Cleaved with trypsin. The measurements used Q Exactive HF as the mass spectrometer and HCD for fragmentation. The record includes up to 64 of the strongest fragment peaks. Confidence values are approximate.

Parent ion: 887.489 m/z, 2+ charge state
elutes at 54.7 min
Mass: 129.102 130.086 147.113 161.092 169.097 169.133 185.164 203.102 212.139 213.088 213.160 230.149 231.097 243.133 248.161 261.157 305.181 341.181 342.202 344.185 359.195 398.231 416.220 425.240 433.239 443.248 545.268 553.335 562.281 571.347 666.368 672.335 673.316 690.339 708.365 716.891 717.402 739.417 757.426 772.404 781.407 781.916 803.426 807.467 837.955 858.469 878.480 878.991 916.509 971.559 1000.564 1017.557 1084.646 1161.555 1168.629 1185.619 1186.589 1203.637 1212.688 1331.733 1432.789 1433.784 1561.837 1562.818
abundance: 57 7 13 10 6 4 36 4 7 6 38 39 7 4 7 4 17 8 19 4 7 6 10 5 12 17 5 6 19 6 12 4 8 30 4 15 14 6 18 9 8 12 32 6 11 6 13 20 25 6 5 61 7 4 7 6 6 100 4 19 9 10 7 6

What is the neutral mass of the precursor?
In daltons, 1772.963, from (m/z − 1.00728) × 2.

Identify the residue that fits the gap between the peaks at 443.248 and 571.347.
Gap of 128.099 observed, consistent with residue mass 128.095 for lysine (K).

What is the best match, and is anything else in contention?
VLETKWTLLQEQGTK
How sure: 99%

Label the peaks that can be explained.
y1	147.113
y2	248.161
y3	305.181
y4	433.239
y5	562.281
y6	690.339
y7	803.426
y8	916.509
y9	1017.557
y10	1203.637
y11	1331.733
y11^2	666.368
y12	1432.789
y12^2	716.891
y13	1561.837
y13^2	781.407
y14^2	837.955
b2	213.160
b3	342.202
b4	443.248
b5	571.347
b6	757.426
b7	858.469
b8	971.559
b9	1084.646
b10	1212.688
y1-H2O	129.102
y1-NH3	130.086
y2-H2O	230.149
y4-NH3	416.220
y6-H2O	672.335
y6-NH3	673.316
y10-H2O	1185.619
y13-H2O^2	772.404
b4-H2O	425.240
b5-H2O	553.335
b6-H2O	739.417
a2	185.164
prec-H2O^2	878.480
prec-NH3^2	878.991
internal ET-CO	203.102
internal ET-H2O	213.088
internal ET	231.097
internal LE	243.133
internal ETK-H2O	341.181
internal ETK	359.195
internal ETKW	545.268
y12 isotope	1433.784